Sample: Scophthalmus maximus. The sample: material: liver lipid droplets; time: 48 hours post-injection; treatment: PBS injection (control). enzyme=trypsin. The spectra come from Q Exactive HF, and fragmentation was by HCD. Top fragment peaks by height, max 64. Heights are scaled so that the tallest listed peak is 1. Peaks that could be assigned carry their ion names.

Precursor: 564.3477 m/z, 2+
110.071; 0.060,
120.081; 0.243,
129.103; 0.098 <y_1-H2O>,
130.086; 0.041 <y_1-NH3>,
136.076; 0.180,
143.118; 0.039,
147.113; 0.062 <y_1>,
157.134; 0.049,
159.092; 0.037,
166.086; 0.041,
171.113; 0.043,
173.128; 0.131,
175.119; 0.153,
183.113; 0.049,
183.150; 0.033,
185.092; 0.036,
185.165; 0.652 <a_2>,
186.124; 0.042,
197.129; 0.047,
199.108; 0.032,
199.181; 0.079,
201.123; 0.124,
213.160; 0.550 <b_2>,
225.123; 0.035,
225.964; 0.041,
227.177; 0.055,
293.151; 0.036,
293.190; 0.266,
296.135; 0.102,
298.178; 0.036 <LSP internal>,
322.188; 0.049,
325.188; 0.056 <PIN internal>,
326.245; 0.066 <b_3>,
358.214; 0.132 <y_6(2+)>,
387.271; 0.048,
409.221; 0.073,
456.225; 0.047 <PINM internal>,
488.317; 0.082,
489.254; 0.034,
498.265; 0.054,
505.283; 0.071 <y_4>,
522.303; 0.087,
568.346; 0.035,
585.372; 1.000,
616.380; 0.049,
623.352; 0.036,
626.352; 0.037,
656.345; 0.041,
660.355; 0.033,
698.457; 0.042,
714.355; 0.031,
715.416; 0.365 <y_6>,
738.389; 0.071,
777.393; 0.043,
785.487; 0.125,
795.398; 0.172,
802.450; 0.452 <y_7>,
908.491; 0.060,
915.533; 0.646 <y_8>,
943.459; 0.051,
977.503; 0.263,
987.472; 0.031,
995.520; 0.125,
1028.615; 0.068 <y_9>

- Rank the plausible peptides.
  VLLSPINMLK [99%]

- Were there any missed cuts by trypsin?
  None present.

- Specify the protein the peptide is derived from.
  NADPH:adrenodoxin oxidoreductase, mitochondrial (SMAX5B_020344, A0A2U9CL66), residues 653 to 662; number of other genes with the same peptide: 2.